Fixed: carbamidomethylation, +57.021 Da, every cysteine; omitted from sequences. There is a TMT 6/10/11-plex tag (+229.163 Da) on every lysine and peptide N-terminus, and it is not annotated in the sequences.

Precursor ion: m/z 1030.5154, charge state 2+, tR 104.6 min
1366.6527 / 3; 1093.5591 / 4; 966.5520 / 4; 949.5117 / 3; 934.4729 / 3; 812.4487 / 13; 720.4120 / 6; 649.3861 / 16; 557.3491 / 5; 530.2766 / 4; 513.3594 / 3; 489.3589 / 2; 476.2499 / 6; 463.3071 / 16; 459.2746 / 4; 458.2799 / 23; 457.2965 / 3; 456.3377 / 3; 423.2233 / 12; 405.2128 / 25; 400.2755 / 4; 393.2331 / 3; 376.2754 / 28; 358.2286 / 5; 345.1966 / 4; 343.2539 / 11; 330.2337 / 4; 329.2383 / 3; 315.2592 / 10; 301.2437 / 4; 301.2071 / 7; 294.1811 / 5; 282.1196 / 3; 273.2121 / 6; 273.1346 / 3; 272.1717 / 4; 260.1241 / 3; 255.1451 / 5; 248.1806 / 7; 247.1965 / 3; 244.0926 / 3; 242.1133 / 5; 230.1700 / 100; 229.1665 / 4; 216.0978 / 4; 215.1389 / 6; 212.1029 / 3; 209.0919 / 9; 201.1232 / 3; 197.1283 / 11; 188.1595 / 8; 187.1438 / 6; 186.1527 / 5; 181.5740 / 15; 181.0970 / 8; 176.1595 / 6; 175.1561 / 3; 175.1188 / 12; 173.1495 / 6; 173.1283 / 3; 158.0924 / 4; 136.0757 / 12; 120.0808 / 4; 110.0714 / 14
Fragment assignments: 175.1188 is y1 +R, 272.1717 is y2 +P, 934.4729 is y9, 343.2539 is b1 +I, 458.2799 is b2 +N(deam), 557.3491 is b3 +V, 720.4120 is b4 +Y, 158.0924 is y1-NH3, 255.1451 is y2-NH3, 315.2592 is a1, 136.0757 is imm Y, 230.1700 is intact tag
What it could be:
#1 IN(deam)VYYNEATGGNYVPR 0.80
Precursor neutral mass: 2059.016 Da

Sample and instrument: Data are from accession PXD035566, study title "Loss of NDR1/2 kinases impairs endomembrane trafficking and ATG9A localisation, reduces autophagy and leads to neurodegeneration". Species sampled: Mus musculus. The sample was digested using trypsin. Fragmentation: HCD; instrument: Orbitrap Eclipse.